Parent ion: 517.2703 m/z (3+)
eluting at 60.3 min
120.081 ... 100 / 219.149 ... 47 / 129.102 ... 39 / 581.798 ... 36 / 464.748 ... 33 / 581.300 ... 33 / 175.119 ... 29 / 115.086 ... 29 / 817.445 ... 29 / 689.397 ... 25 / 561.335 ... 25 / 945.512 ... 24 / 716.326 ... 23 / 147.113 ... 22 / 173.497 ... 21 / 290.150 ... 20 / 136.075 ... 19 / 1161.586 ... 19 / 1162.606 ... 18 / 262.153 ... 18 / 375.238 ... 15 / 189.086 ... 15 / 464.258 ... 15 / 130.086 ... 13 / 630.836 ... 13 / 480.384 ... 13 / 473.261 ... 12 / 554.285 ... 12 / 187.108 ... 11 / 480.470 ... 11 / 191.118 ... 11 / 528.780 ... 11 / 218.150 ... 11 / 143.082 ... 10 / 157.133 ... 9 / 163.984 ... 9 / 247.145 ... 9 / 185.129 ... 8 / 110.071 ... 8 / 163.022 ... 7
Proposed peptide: AAFVSEQQQK(cm)LSR, more likely than not
Fragment assignments: [(115.086, "a2"), (120.081, "imm(F)"), (143.082, "b2"), (175.119, "y1"), (187.108, "int VS"), (219.149, "int FV-CO"), (247.145, "int FV"), (262.153, "y2"), (290.150, "b3"), (375.238, "y3"), (464.258, "y7-H2O++"), (464.748, "y7-NH3++"), (473.261, "y7++"), (528.780, "y8-H2O++"), (561.335, "y4"), (581.300, "y9++"), (581.798, "y9++ iso1"), (630.836, "y10++"), (689.397, "y5"), (716.326, "b7-NH3"), (817.445, "y6"), (945.512, "y7"), (1161.586, "y9")]

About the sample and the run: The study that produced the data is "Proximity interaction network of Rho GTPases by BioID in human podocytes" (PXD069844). Sample: Homo sapiens. Recorded for this sample: material: immortalized podocytes, streptavidin pulldown. Digested with trypsin. Spectrometer: Orbitrap Fusion.